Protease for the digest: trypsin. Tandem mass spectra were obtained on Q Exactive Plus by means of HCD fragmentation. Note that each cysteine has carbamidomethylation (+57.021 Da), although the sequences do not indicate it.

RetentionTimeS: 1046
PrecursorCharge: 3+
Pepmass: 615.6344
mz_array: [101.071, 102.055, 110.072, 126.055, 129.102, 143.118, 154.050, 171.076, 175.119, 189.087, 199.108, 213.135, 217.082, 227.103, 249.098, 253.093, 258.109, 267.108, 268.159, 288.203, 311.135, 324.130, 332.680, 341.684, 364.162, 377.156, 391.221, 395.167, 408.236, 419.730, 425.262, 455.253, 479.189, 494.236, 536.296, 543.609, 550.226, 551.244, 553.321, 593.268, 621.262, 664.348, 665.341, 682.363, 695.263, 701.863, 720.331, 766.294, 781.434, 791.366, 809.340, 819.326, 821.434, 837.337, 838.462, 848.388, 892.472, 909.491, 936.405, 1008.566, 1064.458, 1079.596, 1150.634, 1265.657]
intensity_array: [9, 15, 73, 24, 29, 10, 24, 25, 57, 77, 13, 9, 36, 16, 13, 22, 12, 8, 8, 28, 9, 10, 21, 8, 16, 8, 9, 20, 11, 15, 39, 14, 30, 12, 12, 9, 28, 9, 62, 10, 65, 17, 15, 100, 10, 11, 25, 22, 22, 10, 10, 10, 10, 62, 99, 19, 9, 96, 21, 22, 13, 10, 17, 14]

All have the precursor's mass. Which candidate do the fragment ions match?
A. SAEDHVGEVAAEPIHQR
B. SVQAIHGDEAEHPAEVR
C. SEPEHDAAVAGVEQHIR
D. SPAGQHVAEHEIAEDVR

Candidate C.

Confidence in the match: 99%
Peak assignments: y_1 +R (175.12); y_2 +I (288.20); y_3 +H (425.26); y_3^2 (213.14); y_4 +Q (553.32); y_5 +E (682.36); y_5^2 (341.68); y_6 +V (781.43); y_6^2 (391.22); y_7^2 +G (419.73); y_8 +A (909.49); y_8^2 (455.25); y_9 +V (1008.57); y_10 +A (1079.60); y_11 +A (1150.63); y_12 +D (1265.66); y_13^2 +H (701.86); y_15^3 +PE (543.61); b_2 +SE (217.08); b_6 (695.26); b_7 +A (766.29); b_8 +A (837.34); b_9 +V (936.41); b_11 +AG (1064.46); y_3-NH3 (408.24); y_4-NH3 (536.30); y_5-H2O (664.35); y_5-NH3 (665.34); y_5-H2O^2 (332.68); y_7-NH3 (821.43); y_8-NH3 (892.47); b_8-H2O (819.33); a_2 (189.09); a_8 (809.34); EP-CO internal (199.11); EP internal (227.10); EH-H2O internal (249.10); HD internal (253.09); EQ internal (258.11); EH internal (267.11); HDA internal (324.13); PEH internal (364.16); EQH-H2O internal (377.16); EQH internal (395.17); PEHD internal (479.19); VEQH internal (494.24); PEHDA internal (550.23); PEHDAA internal (621.26); imm. Q (101.07); imm. E (102.06); imm. H (110.07)